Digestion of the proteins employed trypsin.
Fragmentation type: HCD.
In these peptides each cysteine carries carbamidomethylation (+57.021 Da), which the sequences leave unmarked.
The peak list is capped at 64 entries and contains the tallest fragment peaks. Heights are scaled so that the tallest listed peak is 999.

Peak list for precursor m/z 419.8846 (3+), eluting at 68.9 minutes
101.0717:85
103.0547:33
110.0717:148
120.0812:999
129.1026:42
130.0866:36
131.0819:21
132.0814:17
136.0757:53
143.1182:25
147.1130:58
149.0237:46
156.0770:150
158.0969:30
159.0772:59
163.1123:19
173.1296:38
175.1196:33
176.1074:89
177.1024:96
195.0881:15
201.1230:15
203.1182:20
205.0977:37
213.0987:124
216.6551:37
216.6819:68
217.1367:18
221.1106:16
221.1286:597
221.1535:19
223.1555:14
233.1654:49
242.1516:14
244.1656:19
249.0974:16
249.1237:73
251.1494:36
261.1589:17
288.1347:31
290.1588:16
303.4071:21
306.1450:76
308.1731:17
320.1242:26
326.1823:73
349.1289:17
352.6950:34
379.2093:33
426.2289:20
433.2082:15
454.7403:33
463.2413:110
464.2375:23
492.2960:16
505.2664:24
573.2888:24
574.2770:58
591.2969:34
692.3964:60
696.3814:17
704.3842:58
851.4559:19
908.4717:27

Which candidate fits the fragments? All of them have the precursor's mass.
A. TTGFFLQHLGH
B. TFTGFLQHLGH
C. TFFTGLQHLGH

The answer is TFTGFLQHLGH, option B. Count the b and y ions that match: 9 for A, 13 for B and 9 for C.

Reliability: 0.99
Fragment ions: {"y1": 156.0770, "y2": 213.0987, "y3": 326.1823, "y4": 463.2413, "y5": 591.2969, "y6": 704.3842, "y6++": 352.6950, "y7": 851.4559, "y7++": 426.2289, "y8": 908.4717, "y8++": 454.7403, "y9++": 505.2664, "b2": 249.1237, "y2-H2O": 195.0881, "y3-H2O": 308.1731, "y5-NH3": 574.2770, "a2": 221.1286, "TG-CO internal": 131.0819, "TG internal": 159.0772, "GF-CO internal": 177.1024, "GF internal": 205.0977, "HL-CO internal": 223.1555, "FL-CO internal": 233.1654, "LQ internal": 242.1516, "HL internal": 251.1494, "FL internal": 261.1589, "FTG-H2O internal": 288.1347, "FTG internal": 306.1450, "LQH internal": 379.2093, "LQHL internal": 492.2960, "imm Q": 101.0717, "imm H": 110.0717, "imm F": 120.0812}